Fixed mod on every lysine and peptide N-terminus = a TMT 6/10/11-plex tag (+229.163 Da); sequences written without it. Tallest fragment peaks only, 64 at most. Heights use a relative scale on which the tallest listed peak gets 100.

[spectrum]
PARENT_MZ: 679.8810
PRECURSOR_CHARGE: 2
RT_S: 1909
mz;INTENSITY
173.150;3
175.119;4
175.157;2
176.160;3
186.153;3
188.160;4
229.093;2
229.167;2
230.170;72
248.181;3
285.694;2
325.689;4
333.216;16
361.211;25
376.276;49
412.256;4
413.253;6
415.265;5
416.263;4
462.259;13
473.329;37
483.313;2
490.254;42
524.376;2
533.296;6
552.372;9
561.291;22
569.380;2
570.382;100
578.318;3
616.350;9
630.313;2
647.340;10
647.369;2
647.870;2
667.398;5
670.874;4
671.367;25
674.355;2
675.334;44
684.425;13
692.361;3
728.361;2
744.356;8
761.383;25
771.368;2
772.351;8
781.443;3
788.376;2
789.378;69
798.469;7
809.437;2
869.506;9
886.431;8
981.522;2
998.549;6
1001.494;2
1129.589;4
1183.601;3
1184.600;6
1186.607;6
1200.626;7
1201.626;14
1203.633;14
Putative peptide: MEANNPPK
Confidence in the match: 99%
Next best: nothing close
Calculated mass: 1357.7430 Da | Precursor error: +3.3 ppm | Intensity explained: 81% | Bond coverage: 7 of 7 | Measured neutral mass: 1357.747 Da | Residues whose order the peaks leave open: none
Fragment assignments:
ion	m/z
y3	570.38
cleaved tag	230.17
b5	789.38
y1	376.28
b4	675.33
b2	490.25
y2	473.33
prec-NH3++	671.37
a5	761.38
b1	361.21
b3	561.29
a1	333.22
a2	462.26
y4	684.43
a4	647.34
y6	869.51
y3-H2O	552.37
b5-NH3	772.35
b6	886.43
y5	798.47
a3	533.30
y7	998.55
y4-NH3	667.40
prec-H2O++	670.87
y5-NH3	781.44
internal NN	229.09
y7-NH3	981.52
b5-H2O	771.37

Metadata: Source organism: Drosophila melanogaster. Experimental condition: run type: fraction series; strain: w1118; material: thorax (skeletal muscle), male; mixed conditions: age 1 week and 8 weeks; fraction: 14. The protease here was trypsin. Recorded with HCD fragmentation (instrument: Orbitrap Fusion).